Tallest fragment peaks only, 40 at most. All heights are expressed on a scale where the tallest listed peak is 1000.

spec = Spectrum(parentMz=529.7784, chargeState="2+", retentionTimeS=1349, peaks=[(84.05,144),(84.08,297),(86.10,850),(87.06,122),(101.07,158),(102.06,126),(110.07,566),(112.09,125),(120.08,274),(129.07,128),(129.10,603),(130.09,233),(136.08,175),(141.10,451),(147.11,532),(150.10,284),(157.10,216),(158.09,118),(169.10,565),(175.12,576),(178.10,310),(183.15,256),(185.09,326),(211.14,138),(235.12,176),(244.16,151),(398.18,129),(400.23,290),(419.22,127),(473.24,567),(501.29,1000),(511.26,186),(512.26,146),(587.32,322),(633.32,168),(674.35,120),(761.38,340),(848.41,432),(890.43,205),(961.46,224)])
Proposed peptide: LPSSSPATGNK
Reliability: almost certain, 99%
Molecular formula: C44H75N13O17
Precursor mass error: +1.8 ppm
Matched intensity: 41%
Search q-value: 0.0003
From protein: 2-oxoglutarate dehydrogenase, mitochondrial (ogdh-1, O61199)
Observed mass: 1057.542 Da
Residues whose order the peaks leave open: P6-A7, T8-N10
Annotated peaks: Imm-L/I (86.10); y1-H2O (129.10); y10(2+) (473.24); y1 (147.11); y9 (848.41); y8 (761.38); y6 (587.32); Imm-K-NH3 (84.08); a2 (183.15); y1-NH3 (130.09); b2 (211.14); y4 (419.22); Imm-N (87.06); y7 (674.35)

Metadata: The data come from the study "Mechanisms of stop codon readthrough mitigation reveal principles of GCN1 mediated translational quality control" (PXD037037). Species listed for the study: Caenorhabditis elegans and Homo sapiens. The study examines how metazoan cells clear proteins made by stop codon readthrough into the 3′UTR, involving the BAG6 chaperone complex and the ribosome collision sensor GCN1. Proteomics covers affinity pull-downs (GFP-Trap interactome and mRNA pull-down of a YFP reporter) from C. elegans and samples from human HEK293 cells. Enzymatic digestion was performed using trypsin. These are HCD spectra acquired on Q Exactive HF.